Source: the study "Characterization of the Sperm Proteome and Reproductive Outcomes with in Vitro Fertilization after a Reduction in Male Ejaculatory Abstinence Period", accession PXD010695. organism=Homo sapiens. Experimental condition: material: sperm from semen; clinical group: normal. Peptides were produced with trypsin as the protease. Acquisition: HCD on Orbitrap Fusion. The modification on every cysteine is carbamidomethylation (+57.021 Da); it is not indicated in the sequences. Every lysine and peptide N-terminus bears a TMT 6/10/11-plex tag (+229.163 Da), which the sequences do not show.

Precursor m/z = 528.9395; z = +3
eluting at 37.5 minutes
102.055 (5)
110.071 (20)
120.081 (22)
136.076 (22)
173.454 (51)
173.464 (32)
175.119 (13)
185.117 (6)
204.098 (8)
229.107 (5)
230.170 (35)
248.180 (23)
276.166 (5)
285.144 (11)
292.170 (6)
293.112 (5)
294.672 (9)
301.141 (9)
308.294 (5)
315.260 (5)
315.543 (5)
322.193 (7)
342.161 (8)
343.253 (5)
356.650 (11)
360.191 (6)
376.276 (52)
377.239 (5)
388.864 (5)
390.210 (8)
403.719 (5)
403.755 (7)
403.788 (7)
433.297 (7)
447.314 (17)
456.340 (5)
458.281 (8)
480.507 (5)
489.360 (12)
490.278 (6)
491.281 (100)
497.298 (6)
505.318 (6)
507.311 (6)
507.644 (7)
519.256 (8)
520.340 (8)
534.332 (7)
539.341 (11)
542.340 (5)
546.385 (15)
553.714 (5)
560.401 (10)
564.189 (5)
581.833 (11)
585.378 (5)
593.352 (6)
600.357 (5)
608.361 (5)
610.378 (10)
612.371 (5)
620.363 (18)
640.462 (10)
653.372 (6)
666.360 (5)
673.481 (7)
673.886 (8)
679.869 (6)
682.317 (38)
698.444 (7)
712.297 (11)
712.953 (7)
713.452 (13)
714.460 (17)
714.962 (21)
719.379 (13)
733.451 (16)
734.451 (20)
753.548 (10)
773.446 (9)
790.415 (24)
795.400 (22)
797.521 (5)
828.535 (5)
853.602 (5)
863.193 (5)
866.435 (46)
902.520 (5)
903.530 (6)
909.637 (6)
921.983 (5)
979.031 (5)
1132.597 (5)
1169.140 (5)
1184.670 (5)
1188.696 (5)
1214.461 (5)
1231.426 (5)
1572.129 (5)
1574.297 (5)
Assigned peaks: 175.12 -> y1 +R, 276.17 -> y2 +T, 390.21 -> y3 +N, 519.26 -> y4 +E, 682.32 -> y5 +Y, 795.40 -> y6 +I, 866.44 -> y7 +A, 377.24 -> b1 +F, 491.28 -> b2 +N, 719.38 -> b4 +PM, 790.42 -> b5 +A, 102.06 -> Imm-E, 120.08 -> Imm-F, 136.08 -> Imm-Y, 230.17 -> intact tag
Best candidate: FNPMAIYENTR
Est. probability: 0.99
Other possibilities: none in contention
Molecular formula: C68[13C]4H110N17[15N]O20S | Theoretical neutral mass: 1583.7969 Da | Mass error: -0.1 ppm | Share of listed intensity explained: 32% | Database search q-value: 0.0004 | From protein: Lysozyme-like protein 4 (LYZL4, Q96KX0) | Protein's organism: Homo sapiens | Neutral mass: 1583.797 Da
Further peaks fit a co-eluting peptide: LLLAIVGQ/2 at m/z 528.36, with 204.10 -> y2, 456.34 -> b2, 640.46 -> b4, 713.45 -> y7, 753.55 -> b5, 909.64 -> b7